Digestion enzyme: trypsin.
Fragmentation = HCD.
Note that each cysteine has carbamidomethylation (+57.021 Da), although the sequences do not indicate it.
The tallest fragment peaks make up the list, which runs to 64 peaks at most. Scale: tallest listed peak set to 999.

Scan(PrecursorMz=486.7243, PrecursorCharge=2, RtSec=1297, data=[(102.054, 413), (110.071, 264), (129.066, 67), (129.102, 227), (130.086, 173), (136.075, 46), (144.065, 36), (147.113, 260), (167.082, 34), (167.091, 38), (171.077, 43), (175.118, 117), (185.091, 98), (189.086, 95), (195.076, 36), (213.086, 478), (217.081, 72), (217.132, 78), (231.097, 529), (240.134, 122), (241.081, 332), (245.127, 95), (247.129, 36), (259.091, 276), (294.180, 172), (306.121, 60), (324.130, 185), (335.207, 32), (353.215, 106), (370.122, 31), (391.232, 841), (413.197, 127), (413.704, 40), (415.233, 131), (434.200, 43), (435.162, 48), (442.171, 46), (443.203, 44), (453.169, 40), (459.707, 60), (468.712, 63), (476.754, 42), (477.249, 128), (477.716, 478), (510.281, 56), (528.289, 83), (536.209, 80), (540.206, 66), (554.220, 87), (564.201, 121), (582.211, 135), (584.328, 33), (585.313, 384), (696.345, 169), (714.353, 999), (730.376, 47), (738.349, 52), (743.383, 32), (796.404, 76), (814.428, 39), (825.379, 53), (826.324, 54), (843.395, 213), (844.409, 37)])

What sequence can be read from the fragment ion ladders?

The precursor ion at m/z 486.7243 carries charge 2+, so its neutral mass is 971.434 Da.

y series, reading in from the C-terminus, initial value water plus a proton (19.018):
y1 147.113: +128.095 = K
y2 294.180: +147.067 = F
y3 391.232: +97.052 = P
y4 528.289: +137.057 = H
y5 585.313: +57.024 = G
y6 714.353: +129.040 = E
y7 843.395: +129.042 = E
The whole peptide (MH+) lies 129.05 above the last y ion, matching perhaps E

b-ion ladder, read starting at the N-terminus, from a single proton (1.007):
b2 259.091: +258.084 = perhaps E + E
b? 582.211: +323.120 = possibly H + W
b? 826.324: +244.113 = possibly F + P, or L/I + M
From the last b ion to the whole peptide (MH+, less water): 128.11 = K

Together the steps give [129.05 Da]EEGHPFK, with each open stretch written as its mass.

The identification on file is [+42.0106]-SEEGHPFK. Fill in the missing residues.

129.05 = [+42.0106]-S (calculated 129.043)
Whole peptide: calculated 971.435 Da, measured 971.434.

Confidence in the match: 99%
Matched peaks: 102.054 (a1) | 110.071 (immonium H) | 129.102 (y1-H2O) | 130.086 (y1-NH3) | 147.113 (y1) | 217.132 (internal-PF-CO) | 231.097 (a2) | 241.081 (b2-H2O) | 245.127 (internal-PF) | 259.091 (b2) | 294.180 (y2) | 306.121 (internal-EGH-H2O) | 324.130 (internal-EGH) | 370.122 (b3-H2O) | 391.232 (y3) | 413.197 (y7-H2O++) | 453.169 (internal-EEGH) | 477.716 (parent-H2O++) | 510.281 (y4-H2O) | 528.289 (y4) | 554.220 (a5) | 564.201 (b5-H2O) | 582.211 (b5) | 585.313 (y5) | 696.345 (y6-H2O) | 714.353 (y6) | 825.379 (y7-H2O) | 826.324 (b7) | 843.395 (y7)